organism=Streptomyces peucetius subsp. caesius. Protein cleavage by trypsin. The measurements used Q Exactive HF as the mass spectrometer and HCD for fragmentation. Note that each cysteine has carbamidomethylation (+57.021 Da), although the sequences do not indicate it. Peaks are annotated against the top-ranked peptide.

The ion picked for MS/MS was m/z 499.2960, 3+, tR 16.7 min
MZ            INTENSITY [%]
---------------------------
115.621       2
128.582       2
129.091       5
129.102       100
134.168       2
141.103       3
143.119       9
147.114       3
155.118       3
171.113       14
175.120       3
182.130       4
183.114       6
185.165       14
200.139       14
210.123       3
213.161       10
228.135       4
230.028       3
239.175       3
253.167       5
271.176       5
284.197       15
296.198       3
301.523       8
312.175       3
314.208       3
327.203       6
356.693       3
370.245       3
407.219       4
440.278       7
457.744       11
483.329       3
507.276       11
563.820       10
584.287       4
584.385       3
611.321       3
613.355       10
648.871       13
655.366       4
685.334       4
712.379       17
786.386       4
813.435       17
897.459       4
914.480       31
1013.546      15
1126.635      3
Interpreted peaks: {"147.114": "y1 +K", "440.278": "y3 +HR", "655.366": "y5 +SQ", "712.379": "y6 +G", "356.693": "y6 2+", "813.435": "y7 +T", "407.219": "y7 2+", "914.480": "y8 +T", "457.744": "y8 2+", "1013.546": "y9 +V", "507.276": "y9 2+", "1126.635": "y10 +I", "563.820": "y10 2+", "613.355": "y11 2+ +V", "648.871": "y12 2+ +A", "200.139": "b2 +AK", "271.176": "b3 +A", "370.245": "b4 +V", "483.329": "b5 +I", "129.102": "y1-H2O", "897.459": "y8-NH3", "182.130": "b2-H2O", "183.114": "b2-NH3", "253.167": "b3-H2O", "143.119": "internal-AV-CO", "171.113": "internal-AV", "185.165": "internal-VI-CO", "213.161": "internal-VI", "284.197": "internal-AVI", "296.198": "internal-IVT-H2O", "314.208": "internal-IVT"}
Best hit: AKAVIVTTGSQHRK 99%
PTMs: none | Matched intensity: 84% | Bonds covered: 10 of 13 | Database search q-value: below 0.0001 | Protein match: Thioredoxin reductase (trxB, A0ABY6I8M1) | Order not shown by the fragments: A1-K2, S10-Q11, H12-R13